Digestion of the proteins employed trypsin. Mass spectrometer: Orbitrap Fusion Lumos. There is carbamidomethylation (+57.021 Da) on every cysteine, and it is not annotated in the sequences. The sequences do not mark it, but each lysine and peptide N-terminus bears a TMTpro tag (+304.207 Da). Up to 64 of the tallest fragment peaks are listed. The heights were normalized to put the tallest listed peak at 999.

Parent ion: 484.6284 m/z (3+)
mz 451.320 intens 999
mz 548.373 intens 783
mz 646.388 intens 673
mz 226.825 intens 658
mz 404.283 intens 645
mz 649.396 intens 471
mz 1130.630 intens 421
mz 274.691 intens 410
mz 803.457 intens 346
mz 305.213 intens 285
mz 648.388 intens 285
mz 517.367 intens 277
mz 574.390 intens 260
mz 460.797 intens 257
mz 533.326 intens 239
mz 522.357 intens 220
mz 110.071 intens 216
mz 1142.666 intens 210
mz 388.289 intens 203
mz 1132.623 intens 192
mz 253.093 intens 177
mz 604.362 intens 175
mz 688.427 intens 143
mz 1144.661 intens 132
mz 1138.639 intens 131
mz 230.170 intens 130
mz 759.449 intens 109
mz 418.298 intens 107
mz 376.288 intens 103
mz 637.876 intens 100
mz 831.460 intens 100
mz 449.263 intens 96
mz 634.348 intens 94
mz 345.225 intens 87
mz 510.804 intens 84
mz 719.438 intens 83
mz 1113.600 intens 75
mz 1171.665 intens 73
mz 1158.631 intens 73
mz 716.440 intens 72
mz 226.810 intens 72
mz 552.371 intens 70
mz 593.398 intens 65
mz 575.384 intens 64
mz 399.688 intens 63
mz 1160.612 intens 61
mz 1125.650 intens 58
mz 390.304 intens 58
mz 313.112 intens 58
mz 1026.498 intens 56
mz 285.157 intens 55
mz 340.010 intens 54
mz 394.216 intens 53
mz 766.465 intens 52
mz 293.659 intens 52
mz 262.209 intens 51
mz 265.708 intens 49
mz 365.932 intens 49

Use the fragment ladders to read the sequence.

Precursor m/z 484.6284, charge 3+, neutral mass 1450.863 Da.

b series (read from the N-terminus; start 1.007, a proton):
b1 404.283: +403.276 = V with the terminal +304.21
b2 517.367: +113.084 = L/I
b3 574.390: +57.023 = G
b4 688.427: +114.037 = N
b5 803.457: +115.030 = D
Between the last b ion and the whole peptide (MH+ - H2O): 630.40 = a gap (residues unknown)

Sequence with mass gaps: VLGND<630.40>. L is written for L/I.

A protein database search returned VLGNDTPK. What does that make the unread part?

630.40 Da is TPK(+304.21), whose residues add up to 630.403.
Peptide mass: 1450.864 Da (calculated).

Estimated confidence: secure, 99%
Peak assignments: [(274.691, "y2++"), (285.157, "LGN internal"), (305.213, "cleaved tag"), (376.288, "a1"), (404.283, "b1"), (451.320, "y1"), (517.367, "b2"), (548.373, "y2"), (574.390, "b3"), (688.427, "b4"), (803.457, "b5")]